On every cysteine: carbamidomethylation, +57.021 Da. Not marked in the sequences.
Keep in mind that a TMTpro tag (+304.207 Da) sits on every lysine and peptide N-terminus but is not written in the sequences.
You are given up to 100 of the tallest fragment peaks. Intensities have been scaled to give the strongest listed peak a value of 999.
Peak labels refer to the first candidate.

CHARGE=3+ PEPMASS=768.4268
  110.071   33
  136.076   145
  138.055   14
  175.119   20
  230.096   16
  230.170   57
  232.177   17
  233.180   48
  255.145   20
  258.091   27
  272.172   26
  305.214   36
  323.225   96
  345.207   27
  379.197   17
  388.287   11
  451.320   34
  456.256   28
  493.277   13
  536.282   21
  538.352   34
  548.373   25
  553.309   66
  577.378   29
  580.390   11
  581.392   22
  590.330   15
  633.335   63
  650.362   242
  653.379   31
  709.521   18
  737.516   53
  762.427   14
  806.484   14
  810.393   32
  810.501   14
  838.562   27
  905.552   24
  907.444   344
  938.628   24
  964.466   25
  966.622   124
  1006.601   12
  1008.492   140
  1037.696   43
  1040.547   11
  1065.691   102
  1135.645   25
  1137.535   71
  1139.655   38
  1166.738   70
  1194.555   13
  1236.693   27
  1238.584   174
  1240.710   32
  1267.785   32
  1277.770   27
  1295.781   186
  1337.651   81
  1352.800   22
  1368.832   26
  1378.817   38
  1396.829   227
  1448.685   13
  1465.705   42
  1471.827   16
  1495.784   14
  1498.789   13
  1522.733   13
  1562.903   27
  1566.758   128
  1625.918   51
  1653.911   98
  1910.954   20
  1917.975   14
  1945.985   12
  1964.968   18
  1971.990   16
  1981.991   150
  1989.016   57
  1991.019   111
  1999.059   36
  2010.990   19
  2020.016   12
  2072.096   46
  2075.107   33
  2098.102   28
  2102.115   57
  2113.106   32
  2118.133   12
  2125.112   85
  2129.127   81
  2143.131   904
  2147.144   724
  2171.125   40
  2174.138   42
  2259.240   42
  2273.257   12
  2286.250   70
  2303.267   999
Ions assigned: 175.12 is y1 | 255.15 is y2-NH3 | 272.17 is y2 | 305.21 is tag ion | 379.20 is int. PPPS | 456.26 is y4 | 536.28 is y5-NH3 | 553.31 is y5 | 633.34 is y6-NH3 | 650.36 is y6 | 709.52 is a1 | 737.52 is b1 | 762.43 is prec-H2O 3+ | 810.39 is y7 | 838.56 is b2 | 907.44 is y8 | 938.63 is a3 | 966.62 is b3 | 1008.49 is y9 | 1037.70 is a4 | 1065.69 is b4 | 1137.54 is y10 | 1166.74 is b5 | 1238.58 is y11 | 1267.79 is a6 | 1277.77 is b6-H2O | 1295.78 is b6 | 1337.65 is y12 | 1368.83 is a7 | 1378.82 is b7-H2O | 1396.83 is b7 | 1448.69 is y13-NH3 | 1465.71 is y13 | 1566.76 is y14 | 1625.92 is a9 | 1653.91 is b9 | 2303.27 is prec
First choice: KTQVTETPCPPPSPR, almost certain
Molecular formula: C88[13C]14H169N23[15N]4O30S
Mass error: -0.6 ppm
Bond coverage: 13 of 14
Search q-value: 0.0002
Taxon: Rattus norvegicus
Observed mass: 2302.259 Da
Residues the ladder does not order: P12-S13

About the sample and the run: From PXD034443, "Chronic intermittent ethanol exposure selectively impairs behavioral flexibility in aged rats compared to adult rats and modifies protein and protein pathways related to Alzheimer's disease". The biological source of the sample is Rattus norvegicus. Sample details: material: hippocampus; time: aged (70 weeks old at start); tmt mix: ethanol gavage and water gavage rats; fraction: 7. The peptides result from digestion with trypsin. The instrument in this experiment was Q Exactive HF.